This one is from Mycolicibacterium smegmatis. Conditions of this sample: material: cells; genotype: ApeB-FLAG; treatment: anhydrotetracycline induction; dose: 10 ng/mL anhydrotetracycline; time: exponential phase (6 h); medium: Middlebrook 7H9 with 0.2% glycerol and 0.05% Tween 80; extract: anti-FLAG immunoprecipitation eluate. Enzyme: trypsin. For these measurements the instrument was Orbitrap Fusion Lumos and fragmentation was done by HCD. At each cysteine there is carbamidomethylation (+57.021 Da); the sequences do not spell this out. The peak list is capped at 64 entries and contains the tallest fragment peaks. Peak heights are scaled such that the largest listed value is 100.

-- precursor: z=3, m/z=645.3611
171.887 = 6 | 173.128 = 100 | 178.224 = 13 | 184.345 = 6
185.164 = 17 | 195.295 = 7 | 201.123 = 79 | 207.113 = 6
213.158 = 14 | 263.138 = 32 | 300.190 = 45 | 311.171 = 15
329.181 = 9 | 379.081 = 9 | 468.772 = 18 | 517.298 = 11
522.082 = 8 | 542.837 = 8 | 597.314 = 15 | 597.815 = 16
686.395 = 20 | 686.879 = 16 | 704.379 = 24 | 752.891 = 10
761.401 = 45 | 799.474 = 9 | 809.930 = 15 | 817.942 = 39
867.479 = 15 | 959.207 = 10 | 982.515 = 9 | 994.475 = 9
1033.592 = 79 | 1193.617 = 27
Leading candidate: SLVLNTLCPHLARPVPF (firm)
Molecular formula: C89H144N24O22S
Matched intensity: 84%
Bond coverage: 10 of 16
Specificity: one end was not made by the enzyme
Residues the ladder does not order: S1-L2, T6-L7, A12-V15, P16-F17
Fragment annotation:
171.887 = 6 (?) | 173.128 = 100 (a2) | 178.224 = 13 (?) | 184.345 = 6 (?)
185.164 = 17 (LV-CO internal) | 195.295 = 7 (?) | 201.123 = 79 (b2) | 207.113 = 6 (?)
213.158 = 14 (LV internal) | 263.138 = 32 (y2) | 300.190 = 45 (b3) | 311.171 = 15 (LNT-H2O internal)
329.181 = 9 (LNT internal) | 379.081 = 9 (?) | 468.772 = 18 (y8 2+) | 517.298 = 11 (y9 2+)
522.082 = 8 (?) | 542.837 = 8 (?) | 597.314 = 15 (y10 2+) | 597.815 = 16 (y10 2+ iso1)
686.395 = 20 (y6) | 686.879 = 16 (?) | 704.379 = 24 (y12 2+) | 752.891 = 10 (y13-NH3 2+)
761.401 = 45 (y13 2+) | 799.474 = 9 (y7) | 809.930 = 15 (?) | 817.942 = 39 (y14 2+)
867.479 = 15 (y15 2+) | 959.207 = 10 (?) | 982.515 = 9 (?) | 994.475 = 9 (?)
1033.592 = 79 (y9) | 1193.617 = 27 (y10)